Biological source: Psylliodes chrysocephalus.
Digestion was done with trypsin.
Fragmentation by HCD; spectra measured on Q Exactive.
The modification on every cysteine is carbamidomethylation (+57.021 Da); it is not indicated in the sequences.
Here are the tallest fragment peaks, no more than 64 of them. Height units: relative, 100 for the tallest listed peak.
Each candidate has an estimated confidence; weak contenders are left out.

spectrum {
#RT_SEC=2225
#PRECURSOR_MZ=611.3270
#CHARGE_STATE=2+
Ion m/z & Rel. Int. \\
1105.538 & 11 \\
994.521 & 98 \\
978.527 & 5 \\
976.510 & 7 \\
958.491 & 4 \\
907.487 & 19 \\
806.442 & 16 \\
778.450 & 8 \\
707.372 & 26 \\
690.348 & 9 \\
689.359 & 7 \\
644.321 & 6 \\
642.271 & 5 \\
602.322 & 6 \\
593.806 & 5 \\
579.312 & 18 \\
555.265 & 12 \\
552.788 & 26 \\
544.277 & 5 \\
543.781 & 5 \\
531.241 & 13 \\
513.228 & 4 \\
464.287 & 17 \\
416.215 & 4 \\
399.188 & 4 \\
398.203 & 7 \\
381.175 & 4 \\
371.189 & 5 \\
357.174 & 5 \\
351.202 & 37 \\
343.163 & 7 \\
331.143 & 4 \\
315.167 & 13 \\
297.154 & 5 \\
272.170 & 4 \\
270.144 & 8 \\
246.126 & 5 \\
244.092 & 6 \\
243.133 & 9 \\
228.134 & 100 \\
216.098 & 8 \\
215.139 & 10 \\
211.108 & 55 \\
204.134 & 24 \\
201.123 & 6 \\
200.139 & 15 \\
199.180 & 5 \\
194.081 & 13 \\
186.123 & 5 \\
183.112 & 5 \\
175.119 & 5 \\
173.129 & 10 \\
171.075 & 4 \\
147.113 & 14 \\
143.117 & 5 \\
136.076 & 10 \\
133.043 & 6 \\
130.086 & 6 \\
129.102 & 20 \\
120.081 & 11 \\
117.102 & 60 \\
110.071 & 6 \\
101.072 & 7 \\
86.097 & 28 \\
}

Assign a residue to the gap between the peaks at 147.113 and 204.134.
Taking the difference yields 57.021, in agreement with glycine (G), residue mass 57.021.

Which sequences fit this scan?
VQSTVQDIFGK 0.99

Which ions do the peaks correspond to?
m/z 147.11: y1
m/z 204.13: y2
m/z 351.20: y3
m/z 464.29: y4
m/z 579.31: y5
m/z 707.37: y6
m/z 806.44: y7
m/z 907.49: y8
m/z 994.52: y9
m/z 228.13: b2
m/z 315.17: b3
m/z 416.22: b4
m/z 129.10: y1-H2O
m/z 130.09: y1-NH3
m/z 186.12: y2-H2O
m/z 689.36: y6-H2O
m/z 690.35: y6-NH3
m/z 976.51: y9-H2O
m/z 552.79: y10-H2O^2
m/z 211.11: b2-NH3
m/z 297.15: b3-H2O
m/z 398.20: b4-H2O
m/z 399.19: b4-NH3
m/z 200.14: a2
m/z 602.32: precursor-H2O^2
m/z 173.13: internal TV-CO
m/z 183.11: internal TV-H2O
m/z 201.12: internal TV
m/z 216.10: internal QS
m/z 244.09: internal QD
m/z 343.16: internal VQD
m/z 357.17: internal QDI
m/z 86.10: immonium L/I
m/z 101.07: immonium Q
m/z 120.08: immonium F

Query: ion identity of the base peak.
At m/z 228.134 the ion is b2, which denotes the first 2 residues (VQ), charge 1+.

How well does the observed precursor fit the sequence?
Referenced to the computed m/z of 611.3273, the error is -0.5 ppm.

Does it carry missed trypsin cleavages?
No, none.

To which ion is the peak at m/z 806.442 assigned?
At m/z 806.442: y7, corresponding to the last 7 residues (VQDIFGK), charge 1+.